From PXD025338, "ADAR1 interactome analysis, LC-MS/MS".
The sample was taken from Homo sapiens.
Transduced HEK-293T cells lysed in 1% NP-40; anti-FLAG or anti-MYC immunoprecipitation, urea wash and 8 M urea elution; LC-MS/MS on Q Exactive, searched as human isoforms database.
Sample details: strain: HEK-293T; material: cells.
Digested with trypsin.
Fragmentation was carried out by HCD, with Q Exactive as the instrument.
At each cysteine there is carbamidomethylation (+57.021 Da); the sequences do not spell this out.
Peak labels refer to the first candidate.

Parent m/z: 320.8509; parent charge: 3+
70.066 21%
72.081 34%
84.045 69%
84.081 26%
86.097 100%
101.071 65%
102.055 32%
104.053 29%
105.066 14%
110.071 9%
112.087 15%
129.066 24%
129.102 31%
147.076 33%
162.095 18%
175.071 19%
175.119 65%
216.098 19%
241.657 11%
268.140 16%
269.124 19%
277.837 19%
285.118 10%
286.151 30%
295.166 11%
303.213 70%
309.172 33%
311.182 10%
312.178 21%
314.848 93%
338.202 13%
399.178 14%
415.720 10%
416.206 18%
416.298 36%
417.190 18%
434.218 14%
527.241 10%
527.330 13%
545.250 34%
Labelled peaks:
175.119  y1
303.213  y2
416.298  y3
338.202  y5 2+
277.837  y6 3+
286.151  b2
417.190  b3
545.250  b4
527.330  y4-NH3
268.140  b2-H2O
269.124  b2-NH3
399.178  b3-H2O
527.241  b4-H2O
102.055  a1
314.848  precursor-H2O 3+
416.206  int RMQ
84.045  immonium E-H2O
84.081  immonium K-NH3
86.097  immonium L/I
101.071  immonium Q
104.053  immonium M
112.087  immonium R-NH3
Peptide matches: {"ERMQIKR": "99%"}
Formula: C39H73N15O11S
Calculated mass: 959.5335 Da
Intensity explained: 70%
Cleavages seen: 6 of 6
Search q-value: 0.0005
Protein: Double-stranded RNA-specific adenosine deaminase (ADAR, P55265)
Location: 361-367
Protein's organism: Homo sapiens